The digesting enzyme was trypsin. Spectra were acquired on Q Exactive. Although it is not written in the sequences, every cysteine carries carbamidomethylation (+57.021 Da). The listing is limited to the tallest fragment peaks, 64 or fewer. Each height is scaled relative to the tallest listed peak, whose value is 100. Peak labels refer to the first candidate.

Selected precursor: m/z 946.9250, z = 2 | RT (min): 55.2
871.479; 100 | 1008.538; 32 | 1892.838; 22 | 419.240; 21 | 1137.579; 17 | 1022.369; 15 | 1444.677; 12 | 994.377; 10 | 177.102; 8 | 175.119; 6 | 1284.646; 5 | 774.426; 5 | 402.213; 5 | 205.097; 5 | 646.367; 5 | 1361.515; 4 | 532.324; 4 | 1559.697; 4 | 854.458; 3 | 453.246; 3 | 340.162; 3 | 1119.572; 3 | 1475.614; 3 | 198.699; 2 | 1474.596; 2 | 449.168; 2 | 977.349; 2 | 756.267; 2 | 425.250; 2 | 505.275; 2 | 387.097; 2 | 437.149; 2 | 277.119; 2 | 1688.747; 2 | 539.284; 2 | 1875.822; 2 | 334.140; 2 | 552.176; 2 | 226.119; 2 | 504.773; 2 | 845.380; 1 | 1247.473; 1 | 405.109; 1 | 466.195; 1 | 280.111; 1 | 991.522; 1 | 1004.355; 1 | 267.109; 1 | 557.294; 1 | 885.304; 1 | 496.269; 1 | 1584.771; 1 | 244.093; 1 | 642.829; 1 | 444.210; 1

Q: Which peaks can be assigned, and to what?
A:
175.12	y1
419.24	y3
532.32	y4
646.37	y5
774.43	y6
871.48	y7
1008.54	y8
504.77	y8 2+
1137.58	y9
1284.65	y10
642.83	y10 2+
1444.68	y11
1559.70	y12
1688.75	y13
205.10	b2
334.14	b3
449.17	b4
756.27	b6
885.30	b7
1022.37	b8
1247.47	b10
1361.52	b11
1474.60	b12
402.21	y3-NH3
854.46	y7-NH3
1119.57	y9-H2O
1004.36	b8-H2O
177.10	a2
994.38	a8
1892.84	prec
226.12	internal-PQ
267.11	internal-EH
277.12	internal-FE
340.16	internal-PQN
387.10	internal-EDC-H2O
405.11	internal-EDC
437.15	internal-CFE
453.25	internal-PQNI
552.18	internal-FEDC

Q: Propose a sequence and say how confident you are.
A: GFEDCFEHPQNIPFR [0.99]

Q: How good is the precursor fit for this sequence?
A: Calc. m/z 946.9229, error +2.3 ppm.

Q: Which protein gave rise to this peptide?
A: L-ascorbate 6-phosphate lactonase (ulaG, A0A0B7GSZ2, Treponema phagedenis), residues 350 to 364.

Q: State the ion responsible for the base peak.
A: That peak, m/z 871.479, is y7: the last 7 residues (PQNIPFR), charge 1+.